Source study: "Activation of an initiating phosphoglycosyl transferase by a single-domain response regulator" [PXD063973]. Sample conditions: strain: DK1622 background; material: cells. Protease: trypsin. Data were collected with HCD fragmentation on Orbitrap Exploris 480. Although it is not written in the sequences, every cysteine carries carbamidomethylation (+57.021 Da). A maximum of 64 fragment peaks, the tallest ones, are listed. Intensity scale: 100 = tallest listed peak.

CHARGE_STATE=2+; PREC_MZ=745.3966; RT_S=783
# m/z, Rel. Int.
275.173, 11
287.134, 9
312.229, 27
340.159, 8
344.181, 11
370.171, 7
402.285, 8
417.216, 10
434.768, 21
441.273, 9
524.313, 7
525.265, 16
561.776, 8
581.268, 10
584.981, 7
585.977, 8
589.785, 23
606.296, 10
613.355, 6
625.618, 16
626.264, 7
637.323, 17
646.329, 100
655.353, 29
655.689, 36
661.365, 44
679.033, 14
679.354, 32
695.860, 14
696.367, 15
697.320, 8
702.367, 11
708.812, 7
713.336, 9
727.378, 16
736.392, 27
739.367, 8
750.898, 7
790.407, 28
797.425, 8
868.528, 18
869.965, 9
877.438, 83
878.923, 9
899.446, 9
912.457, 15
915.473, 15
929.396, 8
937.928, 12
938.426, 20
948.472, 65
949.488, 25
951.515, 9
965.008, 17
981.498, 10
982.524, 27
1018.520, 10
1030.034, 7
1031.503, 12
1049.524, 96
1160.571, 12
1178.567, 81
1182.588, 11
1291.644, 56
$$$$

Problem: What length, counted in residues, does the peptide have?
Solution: 14 residues.

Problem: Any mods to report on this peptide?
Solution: No, none.

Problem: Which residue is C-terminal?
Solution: Residue: arginine (R).

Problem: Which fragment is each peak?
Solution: y_12++ (646.329), y_10 (1049.524), y_8 (877.438), y_11 (1178.567), y_9 (948.472), y_12 (1291.644), y_6 (661.365), y_7 (790.407), precursor-H2O++ (736.392), b_3 (312.229), y_11++ (589.785), y_12-H2O++ (637.323), y_10++ (525.265), y_13++ 13C (696.367), y_13++ (695.860), y_10-H2O (1031.503), int. IET (344.181), y_11-NH3++ (581.268), b_4 (441.273), y_3 (402.285), b_5-H2O (524.313), b_6 (613.355)

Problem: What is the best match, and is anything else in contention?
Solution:
1) VVIETASEGSDVKR [99%]

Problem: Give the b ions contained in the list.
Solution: b3, b4 and b6.